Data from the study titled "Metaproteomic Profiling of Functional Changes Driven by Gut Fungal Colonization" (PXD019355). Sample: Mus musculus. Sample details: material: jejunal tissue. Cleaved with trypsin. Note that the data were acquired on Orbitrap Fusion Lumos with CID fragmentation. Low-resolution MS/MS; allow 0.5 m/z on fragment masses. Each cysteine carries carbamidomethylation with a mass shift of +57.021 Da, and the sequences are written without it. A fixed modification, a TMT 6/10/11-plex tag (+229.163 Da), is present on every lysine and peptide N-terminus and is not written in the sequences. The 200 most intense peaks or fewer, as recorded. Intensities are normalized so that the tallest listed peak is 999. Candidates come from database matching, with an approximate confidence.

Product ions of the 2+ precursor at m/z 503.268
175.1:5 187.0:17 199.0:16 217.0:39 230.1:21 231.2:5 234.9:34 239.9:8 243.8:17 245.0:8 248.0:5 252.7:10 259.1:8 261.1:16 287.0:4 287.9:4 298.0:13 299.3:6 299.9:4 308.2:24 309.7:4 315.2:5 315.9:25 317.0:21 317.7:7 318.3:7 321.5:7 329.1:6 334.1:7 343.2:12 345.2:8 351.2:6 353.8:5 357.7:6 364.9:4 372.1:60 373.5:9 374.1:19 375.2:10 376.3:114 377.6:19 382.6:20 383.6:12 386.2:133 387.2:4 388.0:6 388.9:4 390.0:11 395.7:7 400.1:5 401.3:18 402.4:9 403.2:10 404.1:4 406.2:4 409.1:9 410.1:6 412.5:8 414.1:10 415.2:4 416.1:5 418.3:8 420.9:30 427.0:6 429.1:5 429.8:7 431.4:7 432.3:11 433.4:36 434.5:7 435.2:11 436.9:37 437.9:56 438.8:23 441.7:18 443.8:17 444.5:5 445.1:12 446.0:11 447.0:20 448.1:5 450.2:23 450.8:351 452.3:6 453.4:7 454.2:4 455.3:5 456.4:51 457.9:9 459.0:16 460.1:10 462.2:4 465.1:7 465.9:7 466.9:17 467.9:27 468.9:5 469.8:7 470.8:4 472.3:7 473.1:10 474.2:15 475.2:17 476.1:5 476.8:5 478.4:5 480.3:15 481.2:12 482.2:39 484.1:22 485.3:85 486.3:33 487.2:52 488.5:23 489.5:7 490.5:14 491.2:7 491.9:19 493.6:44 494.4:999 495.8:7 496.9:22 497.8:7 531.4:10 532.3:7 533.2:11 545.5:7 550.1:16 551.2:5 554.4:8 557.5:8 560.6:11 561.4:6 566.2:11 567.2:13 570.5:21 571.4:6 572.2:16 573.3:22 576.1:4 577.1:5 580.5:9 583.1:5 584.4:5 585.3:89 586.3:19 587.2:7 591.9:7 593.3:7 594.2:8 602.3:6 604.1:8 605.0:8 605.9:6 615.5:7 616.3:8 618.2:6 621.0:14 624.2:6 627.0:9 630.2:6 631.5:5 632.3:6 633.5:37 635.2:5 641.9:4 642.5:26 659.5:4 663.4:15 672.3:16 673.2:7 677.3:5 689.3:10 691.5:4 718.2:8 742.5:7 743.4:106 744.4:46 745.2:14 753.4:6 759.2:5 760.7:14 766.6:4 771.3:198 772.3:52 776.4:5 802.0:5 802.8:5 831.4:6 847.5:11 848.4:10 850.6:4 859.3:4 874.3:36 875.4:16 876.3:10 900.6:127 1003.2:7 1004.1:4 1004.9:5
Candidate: LLEGEES
Estimated confidence: 0.98
Calculated mass: 1004.5229 Da
Bond coverage: 5 of 6
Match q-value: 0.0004
Observed mass: 1004.521 Da
Cleavage: one end was not made by the enzyme
Order not shown by the fragments: L1-L2
Assignments:
217.0	y2-18
234.9	y2
420.9	y4
456.4	b2
494.4	parent-18^2
585.3	b3
586.3	b3+i
642.5	b4
743.4	a5
771.3	b5
772.3	b5+i
900.6	b6